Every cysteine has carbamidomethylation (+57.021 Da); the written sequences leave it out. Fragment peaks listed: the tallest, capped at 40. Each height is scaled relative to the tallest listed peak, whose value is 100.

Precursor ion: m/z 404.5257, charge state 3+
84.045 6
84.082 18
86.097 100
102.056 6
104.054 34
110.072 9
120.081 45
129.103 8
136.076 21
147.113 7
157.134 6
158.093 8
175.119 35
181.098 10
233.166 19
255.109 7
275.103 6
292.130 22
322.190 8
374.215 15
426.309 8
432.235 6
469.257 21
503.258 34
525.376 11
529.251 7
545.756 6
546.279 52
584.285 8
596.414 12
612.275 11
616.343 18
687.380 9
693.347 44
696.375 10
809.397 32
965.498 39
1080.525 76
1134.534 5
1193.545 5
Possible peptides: {"MDRPGADFFR": "99%"}
Mods: none; Chemical formula: C53H78N16O15S; Mass error: -0.0 ppm; Explained intensity: 38%; Bonds covered: 7 of 9; Precursor neutral mass: 1210.555 Da
Peak labels:
y9 1080.53
immonium F 120.08
y8 965.50
y1 175.12
immonium M 104.05
y7 809.40
y3 469.26
y4 584.29
y1-17 158.09
y2 322.19

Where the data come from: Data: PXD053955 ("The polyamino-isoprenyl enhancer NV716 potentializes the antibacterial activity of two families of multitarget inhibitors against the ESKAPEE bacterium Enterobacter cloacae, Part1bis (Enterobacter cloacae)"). The material is from Enterobacter cloacae. Experimental condition: strain: ATCC 23355; material: cell lysate; extract: streptavidin enrichment of click-labelled proteins. The digest was prepared with trypsin. The instrument was Q Exactive Plus. The software merged each recognised isotope cluster into one peak at charge 1.